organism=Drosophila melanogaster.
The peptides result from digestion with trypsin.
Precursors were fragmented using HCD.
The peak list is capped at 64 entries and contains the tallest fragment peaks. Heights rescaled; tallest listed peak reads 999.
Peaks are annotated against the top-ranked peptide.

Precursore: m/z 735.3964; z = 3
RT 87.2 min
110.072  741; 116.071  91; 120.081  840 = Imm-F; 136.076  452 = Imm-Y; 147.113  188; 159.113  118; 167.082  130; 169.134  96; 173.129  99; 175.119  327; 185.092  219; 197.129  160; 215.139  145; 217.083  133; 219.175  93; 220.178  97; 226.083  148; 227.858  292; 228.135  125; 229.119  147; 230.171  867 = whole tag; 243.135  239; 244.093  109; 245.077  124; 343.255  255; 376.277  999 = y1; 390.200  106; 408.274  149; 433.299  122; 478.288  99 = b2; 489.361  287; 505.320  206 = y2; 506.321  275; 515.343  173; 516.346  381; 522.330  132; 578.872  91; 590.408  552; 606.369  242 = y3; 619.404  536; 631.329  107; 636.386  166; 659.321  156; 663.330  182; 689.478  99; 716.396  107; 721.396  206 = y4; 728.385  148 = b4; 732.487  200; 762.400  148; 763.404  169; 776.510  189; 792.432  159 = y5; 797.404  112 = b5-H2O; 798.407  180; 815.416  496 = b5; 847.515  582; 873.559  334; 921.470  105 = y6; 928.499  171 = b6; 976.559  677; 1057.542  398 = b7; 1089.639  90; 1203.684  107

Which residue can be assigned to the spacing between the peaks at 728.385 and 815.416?
Taking the difference yields 87.031, in agreement with serine (S), residue mass 87.032.

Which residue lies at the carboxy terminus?
K (lysine).

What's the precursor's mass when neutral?
Take the m/z, subtract 1.00728, multiply what remains by 3, and you get 2203.167 Da.

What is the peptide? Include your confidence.
(tmt)-TFYSSIELLEADTEK(tmt) [almost certain, 99%]

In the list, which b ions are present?
b2, b4, b5, b6 and b7.

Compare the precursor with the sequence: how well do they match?
Since the calculated m/z is 735.3961, the error works out to +0.4 ppm.

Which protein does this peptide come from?
Nuclear nucleic acid-binding protein C1D (Rrp47, Q9VXL4), residues 34 to 48.